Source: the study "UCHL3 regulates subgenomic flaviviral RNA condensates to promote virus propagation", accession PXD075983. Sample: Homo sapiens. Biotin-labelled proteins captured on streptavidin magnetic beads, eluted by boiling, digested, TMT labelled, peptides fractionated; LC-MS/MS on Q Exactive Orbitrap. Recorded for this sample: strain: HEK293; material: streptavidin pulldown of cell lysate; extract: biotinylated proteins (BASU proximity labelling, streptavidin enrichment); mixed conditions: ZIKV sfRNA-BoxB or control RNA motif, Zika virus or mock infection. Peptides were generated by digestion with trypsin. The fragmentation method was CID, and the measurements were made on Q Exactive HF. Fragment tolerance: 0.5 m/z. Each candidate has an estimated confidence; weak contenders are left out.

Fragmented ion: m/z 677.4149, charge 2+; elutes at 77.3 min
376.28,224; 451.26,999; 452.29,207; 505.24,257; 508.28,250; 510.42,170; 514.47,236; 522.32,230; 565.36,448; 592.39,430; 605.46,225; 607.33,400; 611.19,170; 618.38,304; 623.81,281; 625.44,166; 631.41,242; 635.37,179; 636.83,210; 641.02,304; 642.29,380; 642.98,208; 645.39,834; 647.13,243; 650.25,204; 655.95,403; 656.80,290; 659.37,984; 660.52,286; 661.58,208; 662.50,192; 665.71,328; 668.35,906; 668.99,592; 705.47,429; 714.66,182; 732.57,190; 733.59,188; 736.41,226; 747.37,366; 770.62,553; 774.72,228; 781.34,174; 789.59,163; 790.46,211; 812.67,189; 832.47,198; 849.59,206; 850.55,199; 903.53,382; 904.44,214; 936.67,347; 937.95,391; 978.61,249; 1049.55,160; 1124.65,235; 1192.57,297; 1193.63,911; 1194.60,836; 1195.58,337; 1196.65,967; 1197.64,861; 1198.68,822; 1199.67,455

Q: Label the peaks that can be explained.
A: 451.26 (y1 +K[TMTpro]) | 607.33 (y3 +GV) | 736.41 (y4 +E) | 849.59 (y5 +I) | 978.61 (y6 +E) | 376.28 (b1 +[TMTpro]-A) | 505.24 (b2 +E) | 618.38 (b3 +I) | 747.37 (b4 +E) | 903.53 (b6 +GV) | 832.47 (y5-NH3) | 668.35 (p-H2O^2) | 452.29 (y1 13C) | 904.44 (b6 13C)

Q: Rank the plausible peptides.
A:
  [TMTpro]-AEIEGVK[TMTpro]: strong, 95%